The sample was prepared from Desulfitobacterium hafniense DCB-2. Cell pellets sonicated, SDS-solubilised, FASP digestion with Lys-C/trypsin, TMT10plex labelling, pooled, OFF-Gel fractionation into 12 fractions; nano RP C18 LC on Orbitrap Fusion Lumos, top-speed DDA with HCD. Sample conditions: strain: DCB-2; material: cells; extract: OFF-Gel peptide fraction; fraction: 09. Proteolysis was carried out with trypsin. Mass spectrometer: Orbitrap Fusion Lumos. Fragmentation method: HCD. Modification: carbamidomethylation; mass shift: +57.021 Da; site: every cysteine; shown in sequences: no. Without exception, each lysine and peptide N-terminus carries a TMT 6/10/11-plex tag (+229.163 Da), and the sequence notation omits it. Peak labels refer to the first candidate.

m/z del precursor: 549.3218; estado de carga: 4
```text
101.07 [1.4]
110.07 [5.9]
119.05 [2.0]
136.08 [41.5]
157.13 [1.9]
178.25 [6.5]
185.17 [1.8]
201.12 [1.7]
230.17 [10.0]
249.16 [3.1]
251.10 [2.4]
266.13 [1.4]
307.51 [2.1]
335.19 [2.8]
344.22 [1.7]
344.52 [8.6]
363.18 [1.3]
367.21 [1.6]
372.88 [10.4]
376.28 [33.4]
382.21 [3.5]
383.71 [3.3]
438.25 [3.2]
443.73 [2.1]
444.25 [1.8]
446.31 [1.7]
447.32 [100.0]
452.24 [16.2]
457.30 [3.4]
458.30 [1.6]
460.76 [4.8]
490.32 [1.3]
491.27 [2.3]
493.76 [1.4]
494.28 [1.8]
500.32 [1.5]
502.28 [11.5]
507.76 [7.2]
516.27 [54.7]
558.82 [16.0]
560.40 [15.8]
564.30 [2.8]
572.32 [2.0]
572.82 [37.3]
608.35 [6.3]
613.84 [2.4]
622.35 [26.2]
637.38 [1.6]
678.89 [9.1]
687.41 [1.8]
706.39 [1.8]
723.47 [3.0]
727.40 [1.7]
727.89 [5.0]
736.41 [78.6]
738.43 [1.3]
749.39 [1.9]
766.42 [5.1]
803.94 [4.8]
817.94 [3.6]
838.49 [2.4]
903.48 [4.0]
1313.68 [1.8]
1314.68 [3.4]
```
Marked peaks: 376.28: y1, 447.32: y2, 560.40: y3, 723.47: y4, 838.49: y5, 344.22: b1, 500.32: b2, 637.38: b3, 766.42: b4, 383.71: b4(2+), 903.48: b5, 452.24: b5(2+), 516.27: b6(2+), 344.52: b6(3+), 572.82: b7(2+), 382.21: b7(3+), 622.35: b8(2+), 678.89: b9(2+), 736.41: b10(2+), 491.27: b10(3+), 817.94: b11(2+), 749.39: b4-NH3, 443.73: b5-NH3(2+), 507.76: b6-NH3(2+), 564.30: b7-NH3(2+), 613.84: b8-NH3(2+), 727.40: b10-H2O(2+), 727.89: b10-NH3(2+), 266.13: int HQ, 101.07: imm. Q, 110.07: imm. H, 136.08: imm. Y, 230.17: whole tag
Interpretation: NRHEHQIVLDYIAK, probability 0.99
Formula: C93[13C]8H162N26[15N]2O26 | Calculated monoisotopic mass: 2193.2424 Da | Precursor error: +7.1 ppm | Backbone bonds with an ion: 13 of 13 | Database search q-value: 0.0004 | Protein: isochorismate synthase (Dhaf_0469, B8FTY7) | Protein positions: 237-250 | Precursor neutral mass: 2193.258 Da